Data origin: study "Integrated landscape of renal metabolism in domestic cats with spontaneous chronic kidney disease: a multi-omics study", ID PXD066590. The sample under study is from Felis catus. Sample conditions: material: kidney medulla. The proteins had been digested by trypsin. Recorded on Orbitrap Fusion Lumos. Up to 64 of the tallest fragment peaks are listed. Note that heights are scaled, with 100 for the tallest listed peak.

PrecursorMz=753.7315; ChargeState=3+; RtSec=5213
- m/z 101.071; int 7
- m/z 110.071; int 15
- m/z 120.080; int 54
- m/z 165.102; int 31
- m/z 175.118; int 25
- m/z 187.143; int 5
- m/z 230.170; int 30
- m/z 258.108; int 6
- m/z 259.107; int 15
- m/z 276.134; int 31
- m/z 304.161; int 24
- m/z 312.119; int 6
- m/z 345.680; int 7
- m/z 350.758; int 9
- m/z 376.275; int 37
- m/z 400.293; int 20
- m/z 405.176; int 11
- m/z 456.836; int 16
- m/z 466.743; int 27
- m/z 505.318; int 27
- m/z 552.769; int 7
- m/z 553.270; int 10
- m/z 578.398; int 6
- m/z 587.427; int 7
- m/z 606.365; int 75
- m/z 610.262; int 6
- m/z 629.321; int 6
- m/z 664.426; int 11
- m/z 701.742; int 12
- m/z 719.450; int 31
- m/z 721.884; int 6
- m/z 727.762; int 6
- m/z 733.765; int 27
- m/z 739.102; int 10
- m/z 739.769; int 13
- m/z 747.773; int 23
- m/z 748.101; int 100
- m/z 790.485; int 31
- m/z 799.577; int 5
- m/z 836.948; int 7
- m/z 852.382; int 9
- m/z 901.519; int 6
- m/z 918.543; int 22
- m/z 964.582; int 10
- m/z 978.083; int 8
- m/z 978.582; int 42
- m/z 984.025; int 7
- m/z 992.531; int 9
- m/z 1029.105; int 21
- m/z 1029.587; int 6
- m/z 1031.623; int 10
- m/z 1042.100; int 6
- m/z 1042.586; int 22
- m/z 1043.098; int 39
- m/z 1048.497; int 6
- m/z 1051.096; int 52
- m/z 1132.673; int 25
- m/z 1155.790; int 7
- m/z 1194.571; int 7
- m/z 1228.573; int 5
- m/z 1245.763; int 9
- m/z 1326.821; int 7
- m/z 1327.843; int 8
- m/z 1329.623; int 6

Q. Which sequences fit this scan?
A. FQEAANSEHLTLQALTEK[TMT6plex]
Estimated confidence: very high, 99%

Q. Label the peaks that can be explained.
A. 101.071: imm Q; 110.071: imm H; 120.080: imm F; 230.170: whole tag; 259.107: b2-NH3; 276.134: b2; 376.275: y1; 405.176: b3; 505.318: y2; 606.365: y3; 719.450: y4; 790.485: y5; 901.519: y6-NH3; 918.543: y6; 984.025: y16-NH3^2; 992.531: y16^2; 1031.623: y7; 1132.673: y8; 1245.763: y9

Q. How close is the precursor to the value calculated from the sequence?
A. m/z calculated: 753.7321. Resulting error: -0.8 ppm.